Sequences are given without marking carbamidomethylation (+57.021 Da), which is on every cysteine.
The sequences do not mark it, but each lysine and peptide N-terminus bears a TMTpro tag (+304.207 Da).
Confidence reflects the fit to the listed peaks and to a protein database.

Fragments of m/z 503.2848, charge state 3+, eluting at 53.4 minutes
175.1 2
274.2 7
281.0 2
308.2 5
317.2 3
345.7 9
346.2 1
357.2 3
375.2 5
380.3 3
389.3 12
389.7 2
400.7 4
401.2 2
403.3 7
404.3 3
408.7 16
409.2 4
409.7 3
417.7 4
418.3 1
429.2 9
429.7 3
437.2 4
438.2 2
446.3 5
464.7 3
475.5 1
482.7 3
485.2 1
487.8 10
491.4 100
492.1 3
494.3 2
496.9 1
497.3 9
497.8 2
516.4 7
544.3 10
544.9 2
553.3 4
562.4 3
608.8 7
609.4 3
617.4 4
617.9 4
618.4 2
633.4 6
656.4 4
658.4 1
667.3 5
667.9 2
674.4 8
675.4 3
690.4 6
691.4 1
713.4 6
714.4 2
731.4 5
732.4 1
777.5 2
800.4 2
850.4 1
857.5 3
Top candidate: VASAGSGGTLEVR
Posterior probability: 0.99
PTMs: only the fixed ones
Monoisotopic mass: 1506.8327 Da
Precursor error: -0.1 ppm
Share of listed intensity explained: 37%
Cleavages seen: 9 of 12
Residues the ladder does not order: V1-S3, V12-R13
Annotated peaks: y2 (274.2), b5 2+ (345.7), b6 2+ (389.3), y3 (403.3), b7-H2O 2+ (408.7), y9-H2O 2+ (429.2), b8 2+ (446.3), b9-H2O 2+ (487.8), y4 (516.4), b3 (562.4), y5 (617.4), b11 2+ (617.9), b4 (633.4), y6-H2O (656.4), y6 (674.4), y6 M+1 (675.4), b5 (690.4), b5 M+1 (691.4), y7 (731.4), y7 M+1 (732.4), b6 (777.5), y9-H2O (857.5)

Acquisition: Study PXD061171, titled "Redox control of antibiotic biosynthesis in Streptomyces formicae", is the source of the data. The sample under study is from Streptomyces formicae. Recorded for this sample: material: whole-cell biomass; medium: SFM agar; time: 5 days growth. Proteins were subjected to digestion with trypsin. MS/MS on Orbitrap Eclipse, fragmentation by CID. MS2 resolution: low (0.5 m/z tolerance).